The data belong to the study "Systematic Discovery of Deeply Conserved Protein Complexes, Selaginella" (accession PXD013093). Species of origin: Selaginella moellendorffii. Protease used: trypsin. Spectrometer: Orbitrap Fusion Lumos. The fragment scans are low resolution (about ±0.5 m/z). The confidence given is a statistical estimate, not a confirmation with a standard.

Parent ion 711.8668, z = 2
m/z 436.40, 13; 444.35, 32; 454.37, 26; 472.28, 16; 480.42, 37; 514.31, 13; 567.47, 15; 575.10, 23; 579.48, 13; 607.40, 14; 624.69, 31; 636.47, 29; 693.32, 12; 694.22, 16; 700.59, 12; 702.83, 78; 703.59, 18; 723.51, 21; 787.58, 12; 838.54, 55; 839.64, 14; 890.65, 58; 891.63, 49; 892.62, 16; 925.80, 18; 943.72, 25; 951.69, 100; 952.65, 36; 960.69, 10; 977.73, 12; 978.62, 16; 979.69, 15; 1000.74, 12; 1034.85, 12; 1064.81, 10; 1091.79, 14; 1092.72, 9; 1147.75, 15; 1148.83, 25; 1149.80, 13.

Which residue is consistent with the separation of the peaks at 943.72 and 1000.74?
The observed gap, 57.02, agrees with the residue mass of glycine (G), 57.02.

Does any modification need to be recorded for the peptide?
Yes; oxidation on M12.

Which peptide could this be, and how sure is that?
GTVTIIDSGVGM[Oxidation]TR
Certainty: 0.99

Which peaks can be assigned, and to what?
m/z 454.37: b5-H2O
m/z 472.28: b5
m/z 480.42: y4
m/z 567.47: b6-H2O
m/z 579.48: y5
m/z 636.47: y6
m/z 700.59: b7
m/z 702.83: p-H2O++
m/z 723.51: y7
m/z 787.58: b8
m/z 838.54: y8
m/z 839.64: y8 M+1
m/z 943.72: b10
m/z 951.69: y9
m/z 952.65: y9 M+1
m/z 1000.74: b11
m/z 1064.81: y10
m/z 1147.75: b12

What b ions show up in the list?
b5, b7, b8, b10, b11 and b12.

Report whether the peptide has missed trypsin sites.
None were missed.

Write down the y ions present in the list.
y4, y5, y6, y7, y8, y9 and y10.

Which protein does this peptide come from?
Uncharacterized protein CR88-2 (CR88-2, D8TAK0), residues 163 to 176; number of other genes with the same peptide: 1.